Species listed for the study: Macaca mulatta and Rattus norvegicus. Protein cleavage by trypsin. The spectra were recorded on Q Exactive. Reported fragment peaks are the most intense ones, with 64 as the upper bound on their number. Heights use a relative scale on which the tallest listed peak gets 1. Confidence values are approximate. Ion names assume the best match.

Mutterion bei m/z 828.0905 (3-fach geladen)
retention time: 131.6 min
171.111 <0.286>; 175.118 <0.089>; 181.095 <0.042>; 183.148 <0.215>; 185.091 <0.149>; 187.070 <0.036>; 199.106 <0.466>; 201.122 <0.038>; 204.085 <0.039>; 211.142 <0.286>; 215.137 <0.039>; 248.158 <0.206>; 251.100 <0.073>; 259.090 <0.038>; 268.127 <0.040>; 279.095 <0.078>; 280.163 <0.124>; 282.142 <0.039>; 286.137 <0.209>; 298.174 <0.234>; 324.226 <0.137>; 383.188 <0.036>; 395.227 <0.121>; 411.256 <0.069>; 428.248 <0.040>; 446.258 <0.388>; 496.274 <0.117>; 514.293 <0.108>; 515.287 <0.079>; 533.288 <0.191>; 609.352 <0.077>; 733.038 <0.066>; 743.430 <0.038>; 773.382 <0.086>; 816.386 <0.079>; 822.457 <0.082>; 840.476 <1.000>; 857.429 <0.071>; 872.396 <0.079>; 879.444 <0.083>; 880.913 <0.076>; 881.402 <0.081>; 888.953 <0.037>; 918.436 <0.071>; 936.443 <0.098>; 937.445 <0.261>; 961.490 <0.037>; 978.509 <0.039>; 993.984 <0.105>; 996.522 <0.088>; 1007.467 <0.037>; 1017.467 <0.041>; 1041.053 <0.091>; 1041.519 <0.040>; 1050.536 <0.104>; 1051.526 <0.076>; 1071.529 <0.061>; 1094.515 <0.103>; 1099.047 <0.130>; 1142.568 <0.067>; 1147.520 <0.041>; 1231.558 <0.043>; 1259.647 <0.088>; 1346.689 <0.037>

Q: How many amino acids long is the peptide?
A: Peptide length = 23 residues.

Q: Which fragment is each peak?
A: 248.16 is y2; 446.26 is y4; 533.29 is y5; 743.43 is y7; 840.48 is y8; 1007.47 is y9; 1094.52 is y10; 1231.56 is y11; 816.39 is y15²⁺; 880.91 is y16²⁺; 937.45 is y17²⁺; 993.98 is y18²⁺; 1050.54 is y19²⁺; 1099.05 is y20²⁺; 733.04 is y20³⁺; 1142.57 is y21²⁺; 199.11 is b2; 286.14 is b3; 383.19 is b4; 496.27 is b5; 609.35 is b6; 428.25 is y4-H2O; 515.29 is y5-H2O; 822.46 is y8-H2O; 996.52 is y10-H3PO4; 872.40 is y16-NH3²⁺; 1041.52 is y19-H2O²⁺; 181.10 is b2-H2O; 268.13 is b3-H2O; 171.11 is a2; 183.15 is internal-PL-CO; 185.09 is internal-PS; 187.07 is internal-EG; 201.12 is internal-LS; 211.14 is internal-PL; 215.14 is internal-TI; 280.16 is internal-SPL-H2O; 282.14 is internal-PSP; 298.17 is internal-SPL; 324.23 is internal-PLI; 395.23 is internal-PSPL; 411.26 is internal-SPLI

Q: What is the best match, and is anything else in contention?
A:
* TPSPLILEGTIEHSS[+79.9663]PPLSPTTK (confidence 0.95)